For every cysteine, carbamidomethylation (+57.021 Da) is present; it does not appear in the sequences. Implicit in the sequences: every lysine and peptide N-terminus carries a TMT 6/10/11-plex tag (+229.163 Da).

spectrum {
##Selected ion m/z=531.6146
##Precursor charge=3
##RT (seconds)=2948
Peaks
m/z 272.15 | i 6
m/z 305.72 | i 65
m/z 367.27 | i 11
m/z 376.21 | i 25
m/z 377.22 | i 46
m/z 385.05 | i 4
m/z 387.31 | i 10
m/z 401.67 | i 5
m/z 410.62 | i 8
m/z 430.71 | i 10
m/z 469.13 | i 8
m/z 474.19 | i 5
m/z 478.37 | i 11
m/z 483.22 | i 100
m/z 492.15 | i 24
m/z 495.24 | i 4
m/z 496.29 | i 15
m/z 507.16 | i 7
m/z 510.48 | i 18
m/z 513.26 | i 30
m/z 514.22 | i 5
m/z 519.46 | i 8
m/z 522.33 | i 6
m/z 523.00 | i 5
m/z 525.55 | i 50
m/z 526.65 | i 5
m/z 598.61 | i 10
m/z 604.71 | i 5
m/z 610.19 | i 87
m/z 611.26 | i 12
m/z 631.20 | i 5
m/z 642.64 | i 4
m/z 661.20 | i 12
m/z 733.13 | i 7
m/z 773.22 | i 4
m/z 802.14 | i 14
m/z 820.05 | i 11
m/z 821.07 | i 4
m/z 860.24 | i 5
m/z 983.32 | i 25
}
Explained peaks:
272.15,y2 +PR
385.05,y3 +L
513.26,y4 +Q
610.19,y5 +P
305.72,y5++
773.22,y6 +Y
387.31,y6++
860.24,y7 +S
430.71,y7++
507.16,b2 +NY
733.13,b4 +PE
820.05,b5 +S
410.62,b5++
983.32,b6 +Y
492.15,b6++
604.71,b8++ +PQ
661.20,b9++ +L
496.29,y4-NH3
401.67,b5-H2O++
483.22,b6-H2O++
367.27,b4++ or y3-H2O
525.55,precursor-H2O+++
514.22,y4 M+1
611.26,y5 M+1
821.07,b5 M+1
Top hit: NYPESYPQLPR - 0.99
Modified residues: only the fixed ones
Chemical formula: C70[13C]4H110N17[15N]O21
Monoisotopic mass: 1591.8197 Da
Error: +1.4 ppm
Bonds covered: 7 of 10
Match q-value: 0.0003
Source protein: Protein SCAI (Scai, Q8C8N2)
Species: Mus musculus

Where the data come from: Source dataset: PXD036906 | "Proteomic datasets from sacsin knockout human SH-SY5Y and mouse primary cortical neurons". Sample source (organism): Mus musculus. Protease used: trypsin. Spectra were acquired by CID fragmentation. MS2 resolution: low (0.5 m/z tolerance).